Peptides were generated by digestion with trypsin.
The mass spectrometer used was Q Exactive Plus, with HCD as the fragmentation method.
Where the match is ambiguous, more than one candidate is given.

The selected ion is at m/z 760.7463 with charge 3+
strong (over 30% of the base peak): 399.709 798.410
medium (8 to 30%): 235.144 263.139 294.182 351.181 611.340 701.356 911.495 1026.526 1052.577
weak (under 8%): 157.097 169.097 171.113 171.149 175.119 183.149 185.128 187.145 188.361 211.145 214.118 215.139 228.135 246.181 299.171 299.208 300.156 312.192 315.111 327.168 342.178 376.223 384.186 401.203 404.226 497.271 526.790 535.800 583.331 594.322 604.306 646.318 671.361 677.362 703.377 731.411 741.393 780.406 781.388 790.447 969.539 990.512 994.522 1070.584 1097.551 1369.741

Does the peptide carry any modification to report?
None to report.

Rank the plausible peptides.
YVIGPTGAPLTLADLPPAETQR
Probability correct: 0.99

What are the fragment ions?
169.097 int. AP; 171.113 int. IG; 175.119 y1; 183.149 int. PL-CO; 185.128 int. LA; 187.145 int. LT-CO; 211.145 int. PL; 215.139 int. LT; 235.144 a2; 263.139 b2; 294.182 int. PLT-H2O; 300.156 int. LAD; 312.192 int. PLT; 327.168 int. PTGA; 342.178 y6-H2O++; 351.181 y6++; 376.223 b3; 399.709 y7++; 401.203 int. TLAD; 404.226 y3; 604.306 y5; 611.340 int. PLTLAD; 701.356 y6; 741.393 b8-H2O; 780.406 y7-H2O; 781.388 y7-NH3; 798.410 y7; 911.495 y8; 969.539 b10; 1026.526 y9; 1052.577 b11-H2O; 1070.584 b11; 1097.551 y10; 1369.741 b14